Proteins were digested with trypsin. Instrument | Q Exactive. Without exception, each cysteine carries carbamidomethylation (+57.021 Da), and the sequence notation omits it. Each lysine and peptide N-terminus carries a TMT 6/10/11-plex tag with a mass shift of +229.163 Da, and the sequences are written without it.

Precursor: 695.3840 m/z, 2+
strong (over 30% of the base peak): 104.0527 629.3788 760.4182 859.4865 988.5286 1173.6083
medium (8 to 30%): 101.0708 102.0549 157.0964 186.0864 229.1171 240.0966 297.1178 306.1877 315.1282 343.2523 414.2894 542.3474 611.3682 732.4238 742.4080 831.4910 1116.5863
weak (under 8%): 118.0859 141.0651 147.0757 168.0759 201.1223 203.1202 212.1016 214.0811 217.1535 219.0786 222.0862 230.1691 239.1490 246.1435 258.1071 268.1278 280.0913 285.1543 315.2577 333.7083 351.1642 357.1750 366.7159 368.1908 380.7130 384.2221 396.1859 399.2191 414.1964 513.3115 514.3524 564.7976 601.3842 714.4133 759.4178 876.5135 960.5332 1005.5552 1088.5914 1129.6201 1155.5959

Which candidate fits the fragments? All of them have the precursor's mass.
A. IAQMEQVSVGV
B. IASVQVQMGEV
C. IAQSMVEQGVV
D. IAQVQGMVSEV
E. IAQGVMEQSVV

Best fit: C

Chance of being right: 0.99
Annotation:
mz,ion
760.4182,b5
859.4865,b6
629.3788,b4
1173.6083,b9
988.5286,b7
104.0527,imm. M
742.4080,b5-H2O
240.0966,int. EQ-H2O
542.3474,b3
611.3682,b4-H2O
186.0864,int. QG
732.4238,a5
297.1178,int. EQG-H2O
343.2523,b1
229.1171,int. VE
101.0708,imm. Q
102.0549,imm. E
414.2894,b2
157.0964,int. GV
315.1282,int. EQG
831.4910,a6
1116.5863,b8
258.1071,int. EQ
285.1543,int. QGV
230.1691,cleaved tag
217.1535,y2
118.0859,y1
1155.5959,b9-H2O
960.5332,a7
315.2577,a1
201.1223,int. VE-CO
384.2221,y4-H2O
601.3842,a4
414.1964,int. VEQG
357.1750,int. VEQ
514.3524,a3
1088.5914,a8
219.0786,int. SM